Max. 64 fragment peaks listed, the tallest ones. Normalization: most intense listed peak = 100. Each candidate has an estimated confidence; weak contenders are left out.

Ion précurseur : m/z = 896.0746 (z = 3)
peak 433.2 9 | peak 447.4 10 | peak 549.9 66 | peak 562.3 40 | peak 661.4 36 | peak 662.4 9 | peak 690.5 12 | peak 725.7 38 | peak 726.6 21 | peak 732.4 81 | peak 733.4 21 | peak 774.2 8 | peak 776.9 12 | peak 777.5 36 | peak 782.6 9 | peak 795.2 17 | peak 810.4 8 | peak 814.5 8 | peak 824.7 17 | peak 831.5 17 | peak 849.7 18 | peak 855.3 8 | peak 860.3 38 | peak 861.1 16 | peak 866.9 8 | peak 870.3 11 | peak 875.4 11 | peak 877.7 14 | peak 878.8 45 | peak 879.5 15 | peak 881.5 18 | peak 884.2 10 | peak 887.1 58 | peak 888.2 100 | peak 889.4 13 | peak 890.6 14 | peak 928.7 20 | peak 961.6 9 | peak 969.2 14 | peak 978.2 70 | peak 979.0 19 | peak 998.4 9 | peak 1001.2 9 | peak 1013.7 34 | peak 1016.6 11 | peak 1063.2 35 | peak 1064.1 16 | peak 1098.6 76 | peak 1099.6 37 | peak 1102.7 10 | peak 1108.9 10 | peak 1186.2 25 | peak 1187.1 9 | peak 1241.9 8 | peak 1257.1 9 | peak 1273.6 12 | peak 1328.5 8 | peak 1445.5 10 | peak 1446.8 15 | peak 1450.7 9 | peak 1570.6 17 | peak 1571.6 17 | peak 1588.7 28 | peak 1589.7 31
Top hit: not identified
Measured neutral mass: 2685.202 Da

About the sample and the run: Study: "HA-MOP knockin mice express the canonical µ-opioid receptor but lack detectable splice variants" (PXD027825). Source species: Mus musculus. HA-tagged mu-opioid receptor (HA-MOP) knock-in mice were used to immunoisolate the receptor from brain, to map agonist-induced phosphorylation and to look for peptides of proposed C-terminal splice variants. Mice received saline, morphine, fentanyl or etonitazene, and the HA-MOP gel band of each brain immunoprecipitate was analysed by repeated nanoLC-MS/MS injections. Sample conditions: material: brain HA immunoprecipitate, HA-MOP gel band; genotype: HA-MOP knock-in (HA-tagged Oprm1); treatment: morphine; dose: 30 mg/kg i.p; time: 30 min; extract: anti-HA immunoprecipitation, in-gel tryptic digest. Peptides were produced with trypsin as the protease. Fragmentation was carried out by CID, with LTQ Orbitrap Velos as the instrument. Expect fragment mass errors of up to 0.5 m/z.